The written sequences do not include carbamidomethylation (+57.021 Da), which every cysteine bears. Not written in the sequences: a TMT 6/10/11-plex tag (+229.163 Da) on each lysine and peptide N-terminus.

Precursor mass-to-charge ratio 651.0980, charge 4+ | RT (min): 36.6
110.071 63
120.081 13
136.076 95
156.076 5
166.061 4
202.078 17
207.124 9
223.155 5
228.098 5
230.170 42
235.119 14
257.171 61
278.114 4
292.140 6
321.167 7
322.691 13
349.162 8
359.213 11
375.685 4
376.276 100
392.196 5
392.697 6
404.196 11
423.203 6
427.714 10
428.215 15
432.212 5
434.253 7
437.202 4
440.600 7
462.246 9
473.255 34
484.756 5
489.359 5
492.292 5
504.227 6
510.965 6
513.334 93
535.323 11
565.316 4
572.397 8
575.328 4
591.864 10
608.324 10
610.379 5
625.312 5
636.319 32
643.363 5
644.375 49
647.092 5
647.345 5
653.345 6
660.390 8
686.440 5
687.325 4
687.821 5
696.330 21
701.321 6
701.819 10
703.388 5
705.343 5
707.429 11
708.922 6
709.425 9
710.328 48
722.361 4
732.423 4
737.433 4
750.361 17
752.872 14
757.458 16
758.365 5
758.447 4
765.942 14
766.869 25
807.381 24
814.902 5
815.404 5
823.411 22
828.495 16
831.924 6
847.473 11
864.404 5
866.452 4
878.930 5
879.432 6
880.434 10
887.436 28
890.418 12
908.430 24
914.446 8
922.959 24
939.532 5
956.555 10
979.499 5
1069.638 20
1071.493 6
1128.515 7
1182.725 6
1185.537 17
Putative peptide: ENYNGTYGGPHILQALMHK (high)
Formula: C111[13C]8H183N29[15N]2O32S | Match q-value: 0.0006
Annotated peaks: y(1) 376.276, y(2) 513.334, y(2)++ 257.171, y(3) 644.375, y(3)++ 322.691, y(4) 757.458, y(5) 828.495, y(6) 956.555, y(7) 1069.638, y(7)++ 535.323, y(8) 1182.725, y(8)++ 591.864, y(9)++ 660.390, y(9)+++ 440.600, y(10)++ 708.922, y(11)++ 737.433, y(12)++ 765.942, y(12)+++ 510.965, y(13)++ 847.473, y(13)+++ 565.316, b(1) 359.213, b(2) 473.255, b(3) 636.319, b(4) 750.361, b(5) 807.381, b(6) 908.430, b(7) 1071.493, b(8) 1128.515, b(9) 1185.537, b(11)++ 710.328, b(12)++ 766.869, b(13)++ 823.411, b(14)++ 887.436, b(15)++ 922.959, b(16)++ 979.499, y(6)-NH3 939.532, b(6)-H2O 890.418, b(11)-H2O++ 701.321, b(11)-NH3++ 701.819, b(13)-NH3++ 814.902, b(14)-NH3++ 878.930, b(15)-NH3++ 914.446, a(3) 608.324, a(4) 722.361, a(6) 880.434, internal PH-CO 207.124, internal PH 235.119, internal NY 278.114, internal GPH 292.140, internal GGPH 349.162, internal HILQ 492.292, H immonium 110.071, Y immonium 136.076, cleaved tag 230.170, y(10)++ M+1 709.425, b(13)-NH3++ M+1 815.404, b(14)-NH3++ M+1 879.432

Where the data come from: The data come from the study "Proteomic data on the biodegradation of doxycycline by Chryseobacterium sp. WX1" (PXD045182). The sample under study is from Chryseobacterium sp. P567. The digest was prepared with trypsin. Setup: Orbitrap Exploris 480, HCD.